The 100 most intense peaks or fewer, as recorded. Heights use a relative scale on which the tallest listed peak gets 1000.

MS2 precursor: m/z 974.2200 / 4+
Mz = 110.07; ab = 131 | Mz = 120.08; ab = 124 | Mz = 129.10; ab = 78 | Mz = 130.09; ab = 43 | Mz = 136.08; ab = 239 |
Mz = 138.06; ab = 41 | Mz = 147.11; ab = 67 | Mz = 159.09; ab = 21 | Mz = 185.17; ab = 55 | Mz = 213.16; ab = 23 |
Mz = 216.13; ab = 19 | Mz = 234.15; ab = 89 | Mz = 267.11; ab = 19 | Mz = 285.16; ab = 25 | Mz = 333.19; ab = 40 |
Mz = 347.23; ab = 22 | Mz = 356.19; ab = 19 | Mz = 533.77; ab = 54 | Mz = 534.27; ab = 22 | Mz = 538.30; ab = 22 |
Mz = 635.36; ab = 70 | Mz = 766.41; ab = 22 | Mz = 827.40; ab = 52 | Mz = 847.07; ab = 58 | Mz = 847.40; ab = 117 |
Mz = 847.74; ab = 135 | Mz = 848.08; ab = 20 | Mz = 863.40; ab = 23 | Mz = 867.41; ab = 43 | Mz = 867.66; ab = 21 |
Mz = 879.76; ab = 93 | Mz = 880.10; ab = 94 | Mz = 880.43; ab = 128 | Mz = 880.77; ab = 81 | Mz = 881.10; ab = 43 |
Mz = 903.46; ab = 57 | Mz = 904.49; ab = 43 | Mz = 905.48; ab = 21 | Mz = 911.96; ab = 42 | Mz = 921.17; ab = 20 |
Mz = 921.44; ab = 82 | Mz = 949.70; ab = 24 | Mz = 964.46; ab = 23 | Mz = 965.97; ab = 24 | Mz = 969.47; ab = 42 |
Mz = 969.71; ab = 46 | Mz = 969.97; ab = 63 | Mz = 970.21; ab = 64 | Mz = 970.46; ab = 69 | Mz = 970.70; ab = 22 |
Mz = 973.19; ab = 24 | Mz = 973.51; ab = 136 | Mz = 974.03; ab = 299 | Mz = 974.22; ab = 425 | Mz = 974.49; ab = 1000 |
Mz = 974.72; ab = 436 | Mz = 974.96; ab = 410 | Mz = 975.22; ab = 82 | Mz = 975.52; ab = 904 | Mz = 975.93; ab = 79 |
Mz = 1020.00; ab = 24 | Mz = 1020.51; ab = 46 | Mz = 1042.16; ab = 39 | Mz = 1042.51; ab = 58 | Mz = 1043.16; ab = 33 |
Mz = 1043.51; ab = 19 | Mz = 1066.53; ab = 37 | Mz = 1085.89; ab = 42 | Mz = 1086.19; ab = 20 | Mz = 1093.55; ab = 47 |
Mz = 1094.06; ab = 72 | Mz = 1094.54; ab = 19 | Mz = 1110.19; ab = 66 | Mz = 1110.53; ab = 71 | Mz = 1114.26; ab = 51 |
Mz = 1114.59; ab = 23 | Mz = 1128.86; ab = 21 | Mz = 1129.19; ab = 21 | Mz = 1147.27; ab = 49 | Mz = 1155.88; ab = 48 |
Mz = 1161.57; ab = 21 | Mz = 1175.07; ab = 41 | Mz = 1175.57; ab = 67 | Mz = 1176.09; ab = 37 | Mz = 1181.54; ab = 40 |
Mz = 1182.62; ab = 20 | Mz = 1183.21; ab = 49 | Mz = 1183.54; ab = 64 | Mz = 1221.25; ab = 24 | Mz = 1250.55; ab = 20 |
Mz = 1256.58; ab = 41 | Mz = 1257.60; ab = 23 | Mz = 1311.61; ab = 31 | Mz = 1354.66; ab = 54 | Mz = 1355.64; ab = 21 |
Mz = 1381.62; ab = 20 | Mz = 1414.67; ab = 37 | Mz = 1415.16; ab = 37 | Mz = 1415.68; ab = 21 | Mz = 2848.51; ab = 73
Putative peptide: VLSEHGFGPITTDIREGQTFYYAEDYHQQYLSK selected as M+1, probability 0.85 / VLSEHGFGPITTDIREGQ[Deamidated]TFYYAEDYHQQYLSK, probability 0.05
A deamidated peptide is hard to tell from a heavier isotope of the unmodified one.
Modified residues: none | Chemical formula: C177H254N44O56 | Intensity explained: 24% | Bonds covered: 14 of 32 | Protein: Mitochondrial peptide methionine sulfoxide reductase (MSRA, Q9UJ68) | Measured neutral mass: 3892.851 Da (M+1 peak)
Labelled peaks (first sequence): 147.11 -> y1+, 234.15 -> y2+, 347.23 -> y3+, 766.41 -> y6+, 903.46 -> y7+, 1066.53 -> y8+, 533.77 -> y8++, 1181.54 -> y9+, 1381.62 -> y11+, 847.07 -> y20+++, 213.16 -> b2+, 827.40 -> b8+, 1354.66 -> b13+, 1020.00 -> b19++, 1093.55 -> b20++, 1175.07 -> b21++, 129.10 -> y1-H2O+, 130.09 -> y1-NH3+, 216.13 -> y2-H2O+, 185.17 -> a2+, 969.47 -> prec-H2O++++, 969.71 -> prec-NH3++++, 110.07 -> imm(H), 120.08 -> imm(F), 136.08 -> imm(Y), 534.27 -> y8++ isotope, 847.40 -> y20+++ isotope, 847.74 -> y20+++ 2nd isotope, 848.08 -> y20+++ 3rd isotope, 1094.06 -> b20++ isotope, 1175.57 -> b21++ isotope

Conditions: Material from Homo sapiens was analysed. HLA class I complexes immunoaffinity purified from cells, peptides eluted; some samples SILAC labelled or SCX fractionated; LC-MS/MS on Q Exactive. Fragmentation: HCD.